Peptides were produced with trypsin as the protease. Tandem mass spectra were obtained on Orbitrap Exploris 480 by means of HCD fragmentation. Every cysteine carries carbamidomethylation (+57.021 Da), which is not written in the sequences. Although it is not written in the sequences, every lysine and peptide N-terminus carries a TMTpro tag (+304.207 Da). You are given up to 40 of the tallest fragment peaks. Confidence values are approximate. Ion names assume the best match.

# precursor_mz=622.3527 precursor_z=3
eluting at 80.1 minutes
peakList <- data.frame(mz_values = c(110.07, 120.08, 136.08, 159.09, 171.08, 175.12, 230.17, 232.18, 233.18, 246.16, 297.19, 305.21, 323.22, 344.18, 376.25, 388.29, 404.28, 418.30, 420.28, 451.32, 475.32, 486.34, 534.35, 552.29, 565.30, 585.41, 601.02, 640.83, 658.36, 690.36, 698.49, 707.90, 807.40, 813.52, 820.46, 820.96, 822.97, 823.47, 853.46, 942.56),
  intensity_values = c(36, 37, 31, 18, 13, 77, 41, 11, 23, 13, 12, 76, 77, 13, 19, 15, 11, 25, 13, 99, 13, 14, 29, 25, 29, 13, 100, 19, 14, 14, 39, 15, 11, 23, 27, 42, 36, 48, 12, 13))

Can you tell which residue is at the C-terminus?
The residue is arginine (R).

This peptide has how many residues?
The peptide has 13 residues.

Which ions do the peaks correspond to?
175.12 = y1, 486.34 = y4, 585.41 = y5, 698.49 = y6, 813.52 = y7, 942.56 = y8, 640.83 = b8^2, 690.36 = b9^2, 807.40 = b4-NH3, 601.02 = prec-CH4SO^3, 305.21 = cleaved tag

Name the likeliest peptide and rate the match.
RDTM(ox)VEDLVVLVR (0.99)

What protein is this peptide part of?
Complement component C8 beta chain (C8B, P07358), residues 416 to 428.

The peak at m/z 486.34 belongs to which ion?
m/z 486.34 represents y4, namely the last 4 residues (VLVR), charge 1+.